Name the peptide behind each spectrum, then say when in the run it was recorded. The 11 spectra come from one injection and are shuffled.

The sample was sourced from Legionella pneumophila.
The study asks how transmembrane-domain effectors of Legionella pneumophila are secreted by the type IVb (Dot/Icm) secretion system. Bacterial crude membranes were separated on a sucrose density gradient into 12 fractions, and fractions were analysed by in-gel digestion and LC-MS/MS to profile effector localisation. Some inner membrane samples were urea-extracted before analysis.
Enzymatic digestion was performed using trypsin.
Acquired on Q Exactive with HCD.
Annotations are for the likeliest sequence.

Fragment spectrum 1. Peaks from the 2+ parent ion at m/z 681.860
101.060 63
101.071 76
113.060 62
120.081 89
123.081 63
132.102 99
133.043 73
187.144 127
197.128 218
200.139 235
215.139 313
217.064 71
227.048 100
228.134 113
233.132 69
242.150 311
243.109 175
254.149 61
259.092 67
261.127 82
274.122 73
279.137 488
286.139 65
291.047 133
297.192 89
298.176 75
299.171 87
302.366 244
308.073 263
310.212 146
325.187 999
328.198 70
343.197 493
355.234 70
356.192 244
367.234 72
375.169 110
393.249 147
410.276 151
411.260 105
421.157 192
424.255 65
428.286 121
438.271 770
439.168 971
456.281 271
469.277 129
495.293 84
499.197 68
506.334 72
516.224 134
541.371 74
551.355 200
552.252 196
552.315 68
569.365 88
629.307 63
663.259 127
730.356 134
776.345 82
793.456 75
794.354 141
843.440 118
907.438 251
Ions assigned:
132.102: y1
279.137: y2
439.168: y3
552.252: y4
794.354: y7
907.438: y8
242.150: b3
343.197: b4
456.281: b5
569.365: b6
215.139: y2-CH4SO
261.127: y2-H2O
375.169: y3-CH4SO
421.157: y3-H2O
730.356: y7-CH4SO
843.440: y8-CH4SO
325.187: b4-H2O
438.271: b5-H2O
551.355: b6-H2O
793.456: b9-H2O
101.071: a2
428.286: a5
541.371: a6
228.134: internal LGG
243.109: internal GGQ
274.122: internal IC(+57.02)
299.171: internal GQI
308.073: internal C(+57.02)M(+15.99)
356.192: internal LGGQ
133.043: C(cam) immonium
Ranking: {"GALTILGGQIC(+57.02)M(+15.99)L": "firm"}
Recorded at 48.8 min

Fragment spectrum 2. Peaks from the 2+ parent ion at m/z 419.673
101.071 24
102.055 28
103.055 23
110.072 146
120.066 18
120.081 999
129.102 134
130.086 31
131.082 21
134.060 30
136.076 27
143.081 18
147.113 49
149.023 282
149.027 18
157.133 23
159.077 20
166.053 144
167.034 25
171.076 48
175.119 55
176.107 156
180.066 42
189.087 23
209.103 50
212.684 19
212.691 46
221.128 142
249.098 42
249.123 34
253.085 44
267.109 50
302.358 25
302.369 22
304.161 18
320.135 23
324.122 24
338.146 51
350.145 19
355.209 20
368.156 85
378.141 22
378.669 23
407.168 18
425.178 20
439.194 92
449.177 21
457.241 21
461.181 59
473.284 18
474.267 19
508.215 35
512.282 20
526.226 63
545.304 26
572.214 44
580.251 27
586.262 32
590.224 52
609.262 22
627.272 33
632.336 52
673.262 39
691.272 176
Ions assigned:
166.053: y1
253.085: y2
324.122: y3
461.181: y4
590.224: y5
691.272: y6
249.123: b2
586.262: b5
189.087: y2-CH4SO
526.226: y5-CH4SO
572.214: y5-H2O
627.272: y6-CH4SO
673.262: y6-H2O
221.128: a2
131.082: internal AS-CO
159.077: internal AS
209.103: internal HA
249.098: internal EH-H2O
267.109: internal EH
320.135: internal EHA-H2O
338.146: internal EHA
350.145: internal TEH-H2O
368.156: internal TEH
425.178: internal EHAS
439.194: internal TEHA
102.055: E immonium
110.072: H immonium
120.081: F immonium
Ranking: {"FTEHASM(+15.99)": "firm"}
Recorded at 8.2 min

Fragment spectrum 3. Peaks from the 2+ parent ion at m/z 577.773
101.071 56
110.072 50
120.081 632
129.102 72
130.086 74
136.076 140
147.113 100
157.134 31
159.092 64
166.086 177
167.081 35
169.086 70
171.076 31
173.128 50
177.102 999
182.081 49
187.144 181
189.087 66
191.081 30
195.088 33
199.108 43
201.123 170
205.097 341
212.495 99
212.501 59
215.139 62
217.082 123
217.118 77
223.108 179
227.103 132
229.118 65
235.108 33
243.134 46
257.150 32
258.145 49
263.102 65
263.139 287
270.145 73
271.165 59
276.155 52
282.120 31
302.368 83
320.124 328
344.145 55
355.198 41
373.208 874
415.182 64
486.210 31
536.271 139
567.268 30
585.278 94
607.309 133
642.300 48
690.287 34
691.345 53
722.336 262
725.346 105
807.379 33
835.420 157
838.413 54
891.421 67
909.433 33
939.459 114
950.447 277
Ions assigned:
147.113: y1
276.155: y2
373.208: y3
536.271: y4
607.309: y5
722.336: y6
835.420: y7
950.447: y8
205.097: b2
320.124: b3
129.102: y1-H2O
130.086: y1-NH3
258.145: y2-H2O
355.198: y3-H2O
177.102: a2
199.108: internal PE-CO
201.123: internal DL-CO
227.103: internal PE
229.118: internal DL
235.108: internal AY
263.102: internal FD
344.145: internal DLD
415.182: internal DLDA
120.081: F immonium
136.076: Y immonium
Ranking: {"GFDLDAYPEK": "firm"}
Recorded at 27.6 min

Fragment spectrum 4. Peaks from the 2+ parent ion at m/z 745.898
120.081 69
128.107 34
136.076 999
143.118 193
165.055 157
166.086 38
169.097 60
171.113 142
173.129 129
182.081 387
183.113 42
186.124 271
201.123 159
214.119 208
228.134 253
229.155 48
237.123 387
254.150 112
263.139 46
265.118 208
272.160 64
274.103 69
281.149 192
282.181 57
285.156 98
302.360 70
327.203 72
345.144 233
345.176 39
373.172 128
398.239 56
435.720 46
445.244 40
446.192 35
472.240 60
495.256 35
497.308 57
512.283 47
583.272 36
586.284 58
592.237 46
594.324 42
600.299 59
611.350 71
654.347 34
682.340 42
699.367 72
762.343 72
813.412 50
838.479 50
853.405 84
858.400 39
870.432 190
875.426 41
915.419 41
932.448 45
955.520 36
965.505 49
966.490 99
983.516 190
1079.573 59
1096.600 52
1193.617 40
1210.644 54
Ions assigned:
182.081: y1
281.149: y2
201.123: b2
373.172: b4
472.240: b5
586.284: b6
699.367: b7
813.412: b8
870.432: b9
983.516: b10
1096.600: b11
1210.644: b12
263.139: y2-H2O
183.113: b2-H2O
682.340: b7-NH3
853.405: b9-NH3
965.505: b10-H2O
966.490: b10-NH3
1079.573: b11-NH3
1193.617: b12-NH3
173.129: a2
345.176: a4
955.520: a10
143.118: internal GL-CO
171.113: internal GL
186.124: internal VN-CO
214.119: internal VN
228.134: internal NL
274.103: internal TGD
285.156: internal LNG
327.203: internal VNL
398.239: internal LNGL
136.076: Y immonium
Ranking: {"VTGDVNLNGLLNVY": "firm"}
Recorded at 48.9 min

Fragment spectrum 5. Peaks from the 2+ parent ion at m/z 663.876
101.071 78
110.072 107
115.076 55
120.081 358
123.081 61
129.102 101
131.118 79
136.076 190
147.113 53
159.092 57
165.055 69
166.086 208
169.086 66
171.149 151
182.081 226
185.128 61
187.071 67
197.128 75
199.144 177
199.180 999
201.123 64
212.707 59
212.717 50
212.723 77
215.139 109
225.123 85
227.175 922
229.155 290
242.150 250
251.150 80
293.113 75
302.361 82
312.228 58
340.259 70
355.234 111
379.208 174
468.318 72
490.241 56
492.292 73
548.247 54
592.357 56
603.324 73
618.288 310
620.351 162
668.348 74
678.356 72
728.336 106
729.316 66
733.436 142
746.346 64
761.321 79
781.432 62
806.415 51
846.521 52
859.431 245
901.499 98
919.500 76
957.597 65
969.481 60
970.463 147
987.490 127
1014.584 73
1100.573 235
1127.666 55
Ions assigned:
182.081: y1
618.288: y5
746.346: y6
859.431: y7
987.490: y8
1100.573: y9
227.175: b2
340.259: b3
468.318: b4
846.521: b7
293.113: y2-H2O
728.336: y6-H2O
729.316: y6-NH3
969.481: y8-H2O
970.463: y8-NH3
1127.666: b10-H2O
199.180: a2
187.071: internal GE
242.150: internal LQ
251.150: internal HI
355.234: internal LLQ
379.208: internal IQH
492.292: internal IQHI
101.071: Q immonium
110.072: H immonium
136.076: Y immonium
Ranking: {"LLLQIQHIGEY": "firm"}
Recorded at 39.7 min

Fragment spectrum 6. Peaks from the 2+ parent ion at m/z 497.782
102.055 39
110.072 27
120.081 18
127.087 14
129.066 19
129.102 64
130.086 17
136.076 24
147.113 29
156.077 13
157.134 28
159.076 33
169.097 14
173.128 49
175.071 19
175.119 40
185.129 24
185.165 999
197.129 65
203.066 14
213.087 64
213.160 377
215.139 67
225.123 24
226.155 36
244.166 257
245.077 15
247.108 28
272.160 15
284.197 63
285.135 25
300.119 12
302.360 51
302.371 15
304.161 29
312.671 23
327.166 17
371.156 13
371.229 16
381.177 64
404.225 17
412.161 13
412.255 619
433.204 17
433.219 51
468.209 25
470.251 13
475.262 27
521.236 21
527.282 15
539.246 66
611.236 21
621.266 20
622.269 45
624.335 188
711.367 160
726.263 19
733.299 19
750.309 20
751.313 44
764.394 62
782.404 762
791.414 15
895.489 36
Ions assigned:
147.113: y1
244.166: y2
412.255: y4
527.282: y5
624.335: y6
312.671: y6²⁺
711.367: y7
782.404: y8
895.489: y9
213.160: b2
284.197: b3
371.229: b4
129.102: y1-H2O
130.086: y1-NH3
226.155: y2-H2O
304.161: y6-NH3²⁺
764.394: y8-H2O
185.165: a2
157.134: internal IA-CO
159.076: internal AS
169.097: internal PA
185.129: internal IA
213.087: internal PN(+0.98)
272.160: internal IAS
300.119: internal SPN(+0.98)
371.156: internal ASPN(+0.98)
381.177: internal PN(+0.98)PA
Ranking: {"VIASPN(+0.98)PAPK": "firm"}
Recorded at 13.3 min

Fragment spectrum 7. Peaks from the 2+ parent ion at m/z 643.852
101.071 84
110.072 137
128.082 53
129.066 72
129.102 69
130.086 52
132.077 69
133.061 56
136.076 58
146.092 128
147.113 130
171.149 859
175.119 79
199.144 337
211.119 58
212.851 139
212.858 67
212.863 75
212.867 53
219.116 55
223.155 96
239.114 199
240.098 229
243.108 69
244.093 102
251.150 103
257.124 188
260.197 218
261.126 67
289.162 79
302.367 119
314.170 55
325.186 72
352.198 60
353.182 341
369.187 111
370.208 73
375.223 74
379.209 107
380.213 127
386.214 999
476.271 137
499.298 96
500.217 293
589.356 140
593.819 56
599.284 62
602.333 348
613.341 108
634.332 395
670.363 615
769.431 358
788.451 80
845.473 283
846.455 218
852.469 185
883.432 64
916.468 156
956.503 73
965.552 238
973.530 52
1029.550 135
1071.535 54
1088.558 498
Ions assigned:
147.113: y1
260.197: y2
375.223: y3
476.271: y4
589.356: y5
788.451: y7
845.473: y8
973.530: y9
1088.558: y10
199.144: b2
314.170: b3
129.102: y1-H2O
130.086: y1-NH3
386.214: y7-NH3²⁺
956.503: y9-NH3
1071.535: y10-NH3
171.149: a2
257.124: internal QGA
370.208: internal GAQL
101.071: Q immonium
Ranking: {"VVN(+0.98)QGAQLTDLK": "firm"}
Recorded at 21.3 min

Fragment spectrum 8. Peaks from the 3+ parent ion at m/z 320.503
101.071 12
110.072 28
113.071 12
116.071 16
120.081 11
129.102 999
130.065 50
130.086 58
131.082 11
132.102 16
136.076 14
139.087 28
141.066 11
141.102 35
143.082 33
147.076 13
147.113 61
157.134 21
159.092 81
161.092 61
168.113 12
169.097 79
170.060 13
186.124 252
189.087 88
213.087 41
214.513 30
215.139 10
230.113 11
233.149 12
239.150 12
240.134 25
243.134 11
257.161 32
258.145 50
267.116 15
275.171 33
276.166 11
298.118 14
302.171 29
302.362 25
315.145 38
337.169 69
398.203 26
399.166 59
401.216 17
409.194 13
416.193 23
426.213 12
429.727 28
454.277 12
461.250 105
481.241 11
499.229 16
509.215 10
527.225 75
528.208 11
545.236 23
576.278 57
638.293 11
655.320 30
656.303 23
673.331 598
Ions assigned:
147.113: y1
275.171: y2
461.250: y3
576.278: y4
673.331: y5
337.169: y5²⁺
401.216: y6²⁺
429.727: y7²⁺
129.102: y1-H2O
130.086: y1-NH3
257.161: y2-H2O
258.145: y2-NH3
655.320: y5-H2O
656.303: y5-NH3
141.066: b2-H2O
481.241: b5-H2O
131.082: a2
398.203: internal GKPD
399.166: internal PDW
527.225: internal PDWQ
101.071: Q immonium
159.092: W immonium
Ranking: {"TGKPDWQK": "firm"}
Recorded at 8.9 min

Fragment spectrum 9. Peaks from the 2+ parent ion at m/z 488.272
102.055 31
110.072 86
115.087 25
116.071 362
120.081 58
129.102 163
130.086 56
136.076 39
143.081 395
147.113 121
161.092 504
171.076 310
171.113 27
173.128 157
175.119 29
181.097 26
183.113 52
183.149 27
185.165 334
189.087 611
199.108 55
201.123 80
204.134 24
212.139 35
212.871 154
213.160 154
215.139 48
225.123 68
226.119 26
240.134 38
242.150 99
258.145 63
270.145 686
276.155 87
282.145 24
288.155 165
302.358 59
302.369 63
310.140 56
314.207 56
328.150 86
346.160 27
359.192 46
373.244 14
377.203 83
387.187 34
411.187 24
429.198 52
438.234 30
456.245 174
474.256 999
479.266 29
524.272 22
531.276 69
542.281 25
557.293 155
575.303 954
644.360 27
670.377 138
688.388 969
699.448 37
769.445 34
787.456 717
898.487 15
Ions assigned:
147.113: y1
276.155: y2
377.203: y3
474.256: y4
575.303: y5
688.388: y6
787.456: y7
189.087: b2
288.155: b3
129.102: y1-H2O
130.086: y1-NH3
258.145: y2-H2O
359.192: y3-H2O
456.245: y4-H2O
557.293: y5-H2O
670.377: y6-H2O
769.445: y7-H2O
171.076: b2-H2O
270.145: b3-H2O
161.092: a2
479.266: precursor-H2O²⁺
171.113: internal TP-CO
173.128: internal TV-CO
181.097: internal TP-H2O
183.113: internal TV-H2O
185.165: internal VI-CO
199.108: internal TP
201.123: internal TV
213.160: internal VI
215.139: internal IT
310.140: internal PTE-H2O
314.207: internal TVI
328.150: internal PTE
429.198: internal TPTE
102.055: E immonium
Ranking: {"STVITPTEK": "firm"}
Recorded at 12.7 min

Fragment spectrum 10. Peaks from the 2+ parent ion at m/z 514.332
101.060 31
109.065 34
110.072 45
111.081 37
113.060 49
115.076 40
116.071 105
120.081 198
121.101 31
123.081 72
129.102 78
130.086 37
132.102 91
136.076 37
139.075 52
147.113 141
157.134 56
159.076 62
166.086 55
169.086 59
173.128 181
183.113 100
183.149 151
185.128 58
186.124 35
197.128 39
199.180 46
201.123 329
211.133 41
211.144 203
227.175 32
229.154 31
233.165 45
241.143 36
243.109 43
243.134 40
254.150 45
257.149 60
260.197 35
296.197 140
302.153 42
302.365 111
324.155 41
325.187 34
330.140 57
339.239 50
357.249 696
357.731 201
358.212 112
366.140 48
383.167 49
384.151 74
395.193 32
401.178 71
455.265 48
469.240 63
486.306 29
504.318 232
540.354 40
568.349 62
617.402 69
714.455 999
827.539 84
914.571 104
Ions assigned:
147.113: y1
260.197: y2
357.249: y3
504.318: y4
617.402: y5
714.455: y6
357.731: y6²⁺
827.539: y7
914.571: y8
201.123: b2
129.102: y1-H2O
130.086: y1-NH3
339.239: y3-H2O
486.306: y4-H2O
183.113: b2-H2O
296.197: b3-H2O
173.128: a2
183.149: internal IP-CO
211.144: internal IP
358.212: internal PLF
455.265: internal PLFP
568.349: internal PLFPL
120.081: F immonium
Ranking: {"LSIPLFPLK": "firm"}
Recorded at 47.7 min

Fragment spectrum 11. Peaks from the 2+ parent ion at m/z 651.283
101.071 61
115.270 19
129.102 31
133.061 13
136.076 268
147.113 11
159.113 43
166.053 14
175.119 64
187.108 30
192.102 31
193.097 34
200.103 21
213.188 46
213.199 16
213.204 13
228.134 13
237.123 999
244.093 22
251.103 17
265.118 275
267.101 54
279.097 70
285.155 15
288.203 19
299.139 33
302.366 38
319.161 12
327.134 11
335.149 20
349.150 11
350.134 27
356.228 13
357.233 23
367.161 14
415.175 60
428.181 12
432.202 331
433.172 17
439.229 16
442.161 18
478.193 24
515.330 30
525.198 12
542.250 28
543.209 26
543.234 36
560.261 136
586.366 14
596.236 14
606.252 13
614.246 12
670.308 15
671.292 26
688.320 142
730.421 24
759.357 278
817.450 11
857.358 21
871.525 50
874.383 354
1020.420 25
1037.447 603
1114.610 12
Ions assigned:
175.119: y1
335.149: y2
432.202: y3
560.261: y4
688.320: y5
759.357: y6
874.383: y7
1037.447: y8
265.118: b2
428.181: b3
543.209: b4
614.246: b5
415.175: y3-NH3
542.250: y4-H2O
543.234: y4-NH3
671.292: y5-NH3
857.358: y7-NH3
1020.420: y8-NH3
525.198: b4-H2O
596.236: b5-H2O
237.123: a2
200.103: internal AQ
251.103: internal YN(+0.98)-CO
279.097: internal YN(+0.98)
299.139: internal YY-CO
327.134: internal YY
350.134: internal YN(+0.98)A
442.161: internal YYN(+0.98)
478.193: internal YN(+0.98)AQ
101.071: Q immonium
136.076: Y immonium
Ranking: {"TYYN(+0.98)AQQPC(+57.02)R": "firm"}
Recorded at 12.8 min